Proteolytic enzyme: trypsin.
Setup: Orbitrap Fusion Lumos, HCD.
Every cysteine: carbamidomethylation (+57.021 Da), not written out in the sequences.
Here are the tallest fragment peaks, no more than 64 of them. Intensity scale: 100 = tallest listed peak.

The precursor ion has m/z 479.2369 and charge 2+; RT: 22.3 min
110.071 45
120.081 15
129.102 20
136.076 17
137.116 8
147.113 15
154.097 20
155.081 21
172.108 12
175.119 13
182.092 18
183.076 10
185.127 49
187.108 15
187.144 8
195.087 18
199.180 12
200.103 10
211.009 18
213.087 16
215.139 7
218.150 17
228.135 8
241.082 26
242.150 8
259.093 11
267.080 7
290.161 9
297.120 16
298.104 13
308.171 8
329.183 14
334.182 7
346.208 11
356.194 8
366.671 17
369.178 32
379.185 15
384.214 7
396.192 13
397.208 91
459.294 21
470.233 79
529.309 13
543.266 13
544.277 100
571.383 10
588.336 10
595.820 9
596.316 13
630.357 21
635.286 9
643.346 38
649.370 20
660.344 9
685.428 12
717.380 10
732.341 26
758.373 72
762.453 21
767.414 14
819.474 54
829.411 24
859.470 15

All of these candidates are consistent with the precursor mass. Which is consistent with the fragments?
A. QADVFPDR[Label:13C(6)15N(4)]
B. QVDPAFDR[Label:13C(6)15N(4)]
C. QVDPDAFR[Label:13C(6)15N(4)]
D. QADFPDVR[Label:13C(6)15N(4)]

A

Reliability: almost certain, 99%
Fragment matches:
185.127: y1
397.208: y3
544.277: y4
643.346: y5
758.373: y6
829.411: y7
200.103: b2
182.092: b2-H2O
183.076: b2-NH3
297.120: b3-H2O
298.104: b3-NH3
396.192: b4-H2O
172.108: a2
470.233: parent-H2O^2
213.087: internal PD
120.081: imm. F